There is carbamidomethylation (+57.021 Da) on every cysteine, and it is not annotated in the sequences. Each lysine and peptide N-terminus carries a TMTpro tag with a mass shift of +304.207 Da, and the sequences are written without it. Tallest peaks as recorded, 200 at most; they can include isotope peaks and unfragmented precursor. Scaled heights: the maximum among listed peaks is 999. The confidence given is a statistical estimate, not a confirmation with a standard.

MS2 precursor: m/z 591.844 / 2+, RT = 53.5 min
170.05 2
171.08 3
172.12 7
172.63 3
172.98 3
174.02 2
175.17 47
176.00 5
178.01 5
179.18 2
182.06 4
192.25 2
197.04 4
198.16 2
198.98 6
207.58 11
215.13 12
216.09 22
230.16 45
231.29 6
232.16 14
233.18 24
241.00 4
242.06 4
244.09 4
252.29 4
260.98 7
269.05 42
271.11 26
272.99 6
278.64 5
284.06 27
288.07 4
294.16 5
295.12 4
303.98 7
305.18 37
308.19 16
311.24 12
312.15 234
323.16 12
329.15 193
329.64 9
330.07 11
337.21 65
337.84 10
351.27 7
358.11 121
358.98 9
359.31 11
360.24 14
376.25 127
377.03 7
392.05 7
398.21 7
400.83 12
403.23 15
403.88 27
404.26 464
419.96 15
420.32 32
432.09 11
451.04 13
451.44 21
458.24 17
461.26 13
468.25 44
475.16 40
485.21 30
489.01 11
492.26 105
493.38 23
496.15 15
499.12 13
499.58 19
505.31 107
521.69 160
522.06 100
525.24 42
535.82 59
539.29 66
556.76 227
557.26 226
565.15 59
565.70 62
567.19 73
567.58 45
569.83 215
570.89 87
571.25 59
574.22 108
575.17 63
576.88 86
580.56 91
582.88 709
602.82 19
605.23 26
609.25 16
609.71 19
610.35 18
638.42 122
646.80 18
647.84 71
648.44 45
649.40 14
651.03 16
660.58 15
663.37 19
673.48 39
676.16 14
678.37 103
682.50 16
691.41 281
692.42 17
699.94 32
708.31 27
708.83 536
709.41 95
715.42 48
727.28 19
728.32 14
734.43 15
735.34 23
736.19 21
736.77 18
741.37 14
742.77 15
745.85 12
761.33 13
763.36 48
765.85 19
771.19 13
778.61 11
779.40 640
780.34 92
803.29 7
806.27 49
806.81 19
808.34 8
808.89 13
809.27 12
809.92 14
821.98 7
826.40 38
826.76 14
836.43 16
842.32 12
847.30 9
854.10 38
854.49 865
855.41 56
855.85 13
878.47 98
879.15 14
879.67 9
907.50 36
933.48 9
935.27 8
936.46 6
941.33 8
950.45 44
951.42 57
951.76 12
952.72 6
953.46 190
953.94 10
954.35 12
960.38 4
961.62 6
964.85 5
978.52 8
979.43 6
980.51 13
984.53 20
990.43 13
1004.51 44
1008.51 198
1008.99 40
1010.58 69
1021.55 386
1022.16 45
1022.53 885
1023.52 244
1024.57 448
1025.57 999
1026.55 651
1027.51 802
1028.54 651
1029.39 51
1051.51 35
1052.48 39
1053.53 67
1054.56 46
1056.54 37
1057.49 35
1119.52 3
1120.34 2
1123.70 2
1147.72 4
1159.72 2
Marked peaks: 175.17 y1 | 329.15 y3 | 492.26 y4 | 678.37 y6 | 779.40 y7 | 404.26 b1 | 505.31 b2 | 691.41 b4 | 854.49 b5 | 1008.51 b7 | 312.15 y3-NH3 | 475.16 y4-NH3 | 673.48 b4-H2O | 376.25 a1 | 574.22 y5-NH3 or b3-H2O | 582.88 parent-H2O^2 | 493.38 y4 iso1 | 692.42 b4 iso1 | 780.34 y7 iso1 | 855.41 b5 iso1
Suggested sequence: VTSVYPGR
Match probability: 99%
Monoisotopic mass: 1181.6729 Da | Matched intensity: 30% | Backbone bonds with an ion: 5 of 7 | Observed mass: 1181.673 Da | Order not shown by the fragments: S3-V4, P6-G7

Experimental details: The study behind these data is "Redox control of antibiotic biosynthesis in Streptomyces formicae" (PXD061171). Sample origin: Streptomyces formicae. The sample: material: whole-cell biomass; medium: SFM agar; time: 5 days growth. Peptides were produced with trypsin as the protease. The instrument in this experiment was Orbitrap Eclipse; ions were fragmented by CID. Fragments were measured at unit resolution, so match them within 0.5 m/z.